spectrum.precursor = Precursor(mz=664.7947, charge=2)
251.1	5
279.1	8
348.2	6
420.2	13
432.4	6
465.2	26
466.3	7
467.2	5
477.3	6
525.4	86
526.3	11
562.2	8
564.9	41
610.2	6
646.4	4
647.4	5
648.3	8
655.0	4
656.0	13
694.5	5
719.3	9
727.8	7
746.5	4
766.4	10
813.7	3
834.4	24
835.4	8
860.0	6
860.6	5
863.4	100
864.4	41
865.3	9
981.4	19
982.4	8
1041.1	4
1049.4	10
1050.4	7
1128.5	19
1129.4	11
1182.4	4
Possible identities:
- AEFFDADEWAK	confident, 99%
Formula: C62H81N13O20 | Theoretical neutral mass: 1327.5721 Da | Share of listed intensity explained: 31% | Backbone bonds with an ion: 6 of 10 | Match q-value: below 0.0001
Interpreted peaks: 648.3 is y5, 719.3 is y6 +A, 834.4 is y7 +D, 981.4 is y8 +F, 1128.5 is y9 +F, 564.9 is y9^2+, 348.2 is b3 +AEF, 610.2 is b5 +FD, 1182.4 is b10, 477.3 is b4-18, 656.0 is precursor-18^2+, 835.4 is y7 isotope, 982.4 is y8 isotope, 1129.4 is y9 isotope

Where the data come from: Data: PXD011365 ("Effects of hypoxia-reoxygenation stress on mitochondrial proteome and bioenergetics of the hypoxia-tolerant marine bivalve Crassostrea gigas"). The sample comes from Magallana gigas. The enzyme used for digestion was trypsin. The fragment scans are low resolution (about ±0.5 m/z).